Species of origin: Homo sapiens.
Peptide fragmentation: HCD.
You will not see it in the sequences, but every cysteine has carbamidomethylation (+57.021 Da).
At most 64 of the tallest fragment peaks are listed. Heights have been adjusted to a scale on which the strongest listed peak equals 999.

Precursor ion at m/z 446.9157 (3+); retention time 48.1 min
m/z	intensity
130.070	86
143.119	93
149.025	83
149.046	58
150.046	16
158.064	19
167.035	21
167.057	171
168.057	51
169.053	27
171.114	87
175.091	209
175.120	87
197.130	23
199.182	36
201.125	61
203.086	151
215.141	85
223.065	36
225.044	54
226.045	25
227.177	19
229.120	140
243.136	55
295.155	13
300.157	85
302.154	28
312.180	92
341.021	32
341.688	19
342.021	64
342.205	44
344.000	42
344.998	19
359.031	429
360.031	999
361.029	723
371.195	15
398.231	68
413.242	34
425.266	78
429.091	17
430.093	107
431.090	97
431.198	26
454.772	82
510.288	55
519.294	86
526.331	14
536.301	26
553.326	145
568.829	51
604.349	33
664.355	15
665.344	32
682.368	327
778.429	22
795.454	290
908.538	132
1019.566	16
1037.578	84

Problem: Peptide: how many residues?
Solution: 11 amino acid residues.

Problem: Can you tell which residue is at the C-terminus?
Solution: Arginine [R].

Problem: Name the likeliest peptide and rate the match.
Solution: MAVEIIEQLHR
Assignment confidence: secure

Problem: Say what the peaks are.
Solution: 175.091 (a2) | 175.120 (y1) | 203.086 (b2) | 295.155 (y2-17) | 300.157 (internal AVE) | 302.154 (b3) | 312.180 (y2) | 341.688 (y5(2+)) | 342.205 (internal VEI) | 371.195 (internal IEQ) | 398.231 (y6(2+)) | 413.242 (internal AVEI) | 425.266 (y3) | 431.198 (b4) | 454.772 (y7(2+)) | 510.288 (y8-18(2+)) | 519.294 (y8(2+)) | 536.301 (y4-17) | 553.326 (y4) | 568.829 (y9(2+)) | 604.349 (y10(2+)) | 664.355 (y5-18) | 665.344 (y5-17) | 682.368 (y5) | 778.429 (y6-17) | 795.454 (y6) | 908.538 (y7) | 1019.566 (y8-18) | 1037.578 (y8)

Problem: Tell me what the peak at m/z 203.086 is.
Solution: What appears at m/z 203.086 is b2, namely the first 2 residues (MA), charge 1+.

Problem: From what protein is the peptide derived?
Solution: Probable guanine nucleotide exchange factor MCF2L2 (MCF2L2, Q86YR7), residues 37 to 47.

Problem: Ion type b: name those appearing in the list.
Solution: b2, b3 and b4.

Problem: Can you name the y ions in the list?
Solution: y1, y2, y3, y4, y5, y6, y7, y8, y9 and y10.